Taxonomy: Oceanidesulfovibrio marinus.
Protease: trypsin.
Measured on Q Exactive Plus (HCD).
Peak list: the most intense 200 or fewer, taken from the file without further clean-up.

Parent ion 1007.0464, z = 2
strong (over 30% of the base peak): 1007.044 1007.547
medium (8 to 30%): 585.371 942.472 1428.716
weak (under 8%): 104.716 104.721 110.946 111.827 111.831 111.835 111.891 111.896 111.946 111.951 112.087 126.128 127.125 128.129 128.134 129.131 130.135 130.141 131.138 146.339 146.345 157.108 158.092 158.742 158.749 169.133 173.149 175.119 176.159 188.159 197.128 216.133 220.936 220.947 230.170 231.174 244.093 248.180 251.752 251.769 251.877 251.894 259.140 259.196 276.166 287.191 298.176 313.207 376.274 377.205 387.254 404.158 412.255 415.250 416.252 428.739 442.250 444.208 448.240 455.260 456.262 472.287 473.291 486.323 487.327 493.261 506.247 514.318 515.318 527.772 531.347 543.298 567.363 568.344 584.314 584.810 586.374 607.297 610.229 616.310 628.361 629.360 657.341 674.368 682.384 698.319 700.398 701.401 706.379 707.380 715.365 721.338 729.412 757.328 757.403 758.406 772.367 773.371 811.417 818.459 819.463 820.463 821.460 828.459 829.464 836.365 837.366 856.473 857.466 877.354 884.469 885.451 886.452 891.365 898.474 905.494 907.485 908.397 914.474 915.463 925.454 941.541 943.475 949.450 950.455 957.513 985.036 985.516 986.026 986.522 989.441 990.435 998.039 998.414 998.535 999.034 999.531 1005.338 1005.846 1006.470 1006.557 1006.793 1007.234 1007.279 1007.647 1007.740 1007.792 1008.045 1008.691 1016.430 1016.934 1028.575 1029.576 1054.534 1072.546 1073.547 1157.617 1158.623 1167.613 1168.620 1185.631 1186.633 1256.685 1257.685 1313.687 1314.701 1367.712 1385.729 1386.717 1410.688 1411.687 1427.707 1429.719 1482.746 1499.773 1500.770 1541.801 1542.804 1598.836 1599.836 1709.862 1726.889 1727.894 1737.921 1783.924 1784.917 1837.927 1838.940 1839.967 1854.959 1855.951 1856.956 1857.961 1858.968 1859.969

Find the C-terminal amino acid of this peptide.
It is arginine (R).

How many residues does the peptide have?
Number of residues: 16.

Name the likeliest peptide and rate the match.
[TMT6plex]-GQVNEVESLQDLPVTR, confident

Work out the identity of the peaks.
m/z 112.087: R-NH3 immonium
m/z 126.128: reporter
m/z 127.125: reporter
m/z 128.129: reporter
m/z 128.134: reporter
m/z 129.131: reporter
m/z 130.135: reporter
m/z 130.141: reporter
m/z 131.138: reporter
m/z 157.108: y1-H2O
m/z 158.092: y1-NH3
m/z 169.133: PV-CO internal
m/z 175.119: y1
m/z 197.128: PV internal
m/z 230.170: intact tag
m/z 231.174: intact tag 13C
m/z 244.093: NE internal
m/z 259.140: y2-NH3
m/z 259.196: a1
m/z 276.166: y2
m/z 287.191: b1
m/z 298.176: PVT internal
m/z 387.254: a2
m/z 415.250: b2
m/z 416.252: b2 13C
m/z 444.208: SLQD internal
m/z 455.260: y4-NH3
m/z 456.262: y4-NH3 13C
m/z 472.287: y4
m/z 473.291: y4 13C
m/z 486.323: a3
m/z 487.327: a3 13C
m/z 514.318: b3
m/z 515.318: b3 13C
m/z 567.363: y5-H2O
m/z 568.344: y5-NH3
m/z 585.371: y5
m/z 586.374: y5 13C
m/z 628.361: b4
m/z 629.360: b4 13C
m/z 682.384: y6-H2O
m/z 700.398: y6
m/z 701.401: y6 13C
m/z 729.412: a5
m/z 757.403: b5
m/z 758.406: b5 13C
m/z 828.459: y7
m/z 829.464: y7 13C
m/z 856.473: b6
m/z 941.541: y8
m/z 957.513: a7
m/z 985.516: b7
m/z 986.522: b7 13C
m/z 998.039: precursor-H2O++
m/z 998.535: precursor-NH3++
m/z 999.034: precursor-NH3++ 13C
m/z 999.531: precursor-NH3++ 13C2
m/z 1007.044: precursor++
m/z 1007.547: precursor++ 13C
m/z 1028.575: y9
m/z 1029.576: y9 13C
m/z 1054.534: b8-H2O
m/z 1072.546: b8
m/z 1073.547: b8 13C
m/z 1157.617: y10
m/z 1158.623: y10 13C
m/z 1167.613: b9-H2O
m/z 1168.620: b9-H2O 13C
m/z 1185.631: b9
m/z 1186.633: b9 13C
m/z 1256.685: y11
m/z 1257.685: y11 13C
m/z 1313.687: b10
m/z 1314.701: b10 13C
m/z 1367.712: y12-H2O
m/z 1385.729: y12
m/z 1411.687: b11-NH3
m/z 1428.716: b11
m/z 1429.719: b11 13C
m/z 1482.746: y13-NH3
m/z 1499.773: y13
m/z 1500.770: y13 13C
m/z 1541.801: b12
m/z 1542.804: b12 13C
m/z 1598.836: y14
m/z 1599.836: y14 13C
m/z 1709.862: y15-NH3
m/z 1726.889: y15
m/z 1727.894: y15 13C
m/z 1737.921: b14

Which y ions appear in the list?
y1, y2, y4, y5, y6, y7, y8, y9, y10, y11, y12, y13, y14 and y15.